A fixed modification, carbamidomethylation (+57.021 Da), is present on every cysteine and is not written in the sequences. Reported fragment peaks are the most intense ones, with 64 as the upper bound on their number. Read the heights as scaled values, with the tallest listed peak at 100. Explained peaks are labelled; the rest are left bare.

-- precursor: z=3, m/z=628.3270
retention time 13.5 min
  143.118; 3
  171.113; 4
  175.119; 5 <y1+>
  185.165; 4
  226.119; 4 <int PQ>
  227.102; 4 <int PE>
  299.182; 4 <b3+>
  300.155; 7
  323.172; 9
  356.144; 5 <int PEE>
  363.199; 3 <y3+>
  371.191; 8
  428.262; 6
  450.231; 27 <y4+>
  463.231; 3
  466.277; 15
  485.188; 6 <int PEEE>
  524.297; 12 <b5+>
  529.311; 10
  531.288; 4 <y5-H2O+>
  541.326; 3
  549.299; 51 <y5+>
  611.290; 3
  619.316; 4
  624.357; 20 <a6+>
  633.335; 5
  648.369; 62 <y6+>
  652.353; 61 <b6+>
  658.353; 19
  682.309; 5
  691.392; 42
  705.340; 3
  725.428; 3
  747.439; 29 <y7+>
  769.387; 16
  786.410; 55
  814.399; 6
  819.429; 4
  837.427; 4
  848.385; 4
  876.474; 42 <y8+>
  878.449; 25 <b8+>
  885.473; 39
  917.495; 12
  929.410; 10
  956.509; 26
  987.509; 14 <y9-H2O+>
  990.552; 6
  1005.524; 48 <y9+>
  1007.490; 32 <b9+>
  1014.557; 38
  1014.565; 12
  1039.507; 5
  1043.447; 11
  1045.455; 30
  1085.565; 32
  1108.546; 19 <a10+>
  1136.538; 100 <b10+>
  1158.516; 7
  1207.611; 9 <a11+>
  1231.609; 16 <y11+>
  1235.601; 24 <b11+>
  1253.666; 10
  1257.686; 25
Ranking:
1) AARPQQPEEEVVVSSTR (confidence 99%)
Modifications: none; Chemical formula: C78H131N25O29; Calculated monoisotopic mass: 1881.9545 Da; Precursor mass error: +2.5 ppm; Intensity explained: 55%; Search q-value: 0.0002; Protein match: Uncharacterized protein (CHLRE_12g507550v5, A0A2K3D2U2); Location: 649-665; Residues whose order the peaks leave open: A1-R3, P4-Q5, P7-E8, S15-T16

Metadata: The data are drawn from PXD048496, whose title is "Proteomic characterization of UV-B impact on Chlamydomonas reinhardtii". The biological material was derived from Chlamydomonas reinhardtii. Sample conditions: material: cells, membrane-enriched pellet; treatment: UV-B; time: 16 h; medium: High Salt Medium. Proteins were subjected to digestion with trypsin. For these measurements the instrument was Q Exactive HF.